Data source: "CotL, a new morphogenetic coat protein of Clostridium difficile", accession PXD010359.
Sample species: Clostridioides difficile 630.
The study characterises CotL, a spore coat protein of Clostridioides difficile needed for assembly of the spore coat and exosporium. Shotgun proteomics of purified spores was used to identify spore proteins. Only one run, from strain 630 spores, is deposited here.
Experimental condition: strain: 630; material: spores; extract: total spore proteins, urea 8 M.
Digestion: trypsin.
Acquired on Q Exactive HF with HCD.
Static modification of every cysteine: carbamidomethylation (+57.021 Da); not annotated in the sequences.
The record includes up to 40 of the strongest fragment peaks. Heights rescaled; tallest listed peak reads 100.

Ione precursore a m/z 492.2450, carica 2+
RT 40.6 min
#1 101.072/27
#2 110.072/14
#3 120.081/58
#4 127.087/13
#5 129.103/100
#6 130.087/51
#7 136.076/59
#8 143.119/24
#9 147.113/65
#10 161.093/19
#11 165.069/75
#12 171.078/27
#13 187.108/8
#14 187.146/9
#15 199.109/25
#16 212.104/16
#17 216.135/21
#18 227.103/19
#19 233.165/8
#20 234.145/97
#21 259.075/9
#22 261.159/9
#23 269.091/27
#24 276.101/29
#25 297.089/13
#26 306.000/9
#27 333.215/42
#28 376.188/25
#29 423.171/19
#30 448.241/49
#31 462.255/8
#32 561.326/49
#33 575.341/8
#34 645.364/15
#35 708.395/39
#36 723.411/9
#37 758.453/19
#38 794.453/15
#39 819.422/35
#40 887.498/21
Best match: M(ox)QFIDVSK (99%)
Modified residues: oxidation on M1
Monoisotopic mass: 982.4794 Da
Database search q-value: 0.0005
Protein: Aminotransferase (CD630_30320, Q184M0)
Residues: 1-8
Precursor neutral mass: 982.475 Da
Order taken from the database: M1-Q2
Identified fragments: 129.103 = y1-18; 234.145 = y2; 147.113 = y1; 120.081 = Imm-F; 130.087 = y1-17; 448.241 = y4; 561.326 = y5; 333.215 = y3; 708.395 = y6; 819.422 = y7-17; 276.101 = b2; 101.072 = Imm-Q; 376.188 = internal FID; 216.135 = y2-18; 423.171 = b3; 212.104 = b2-64; 261.159 = internal FI; 259.075 = b2-17; 233.165 = internal FI-28; 187.108 = internal VS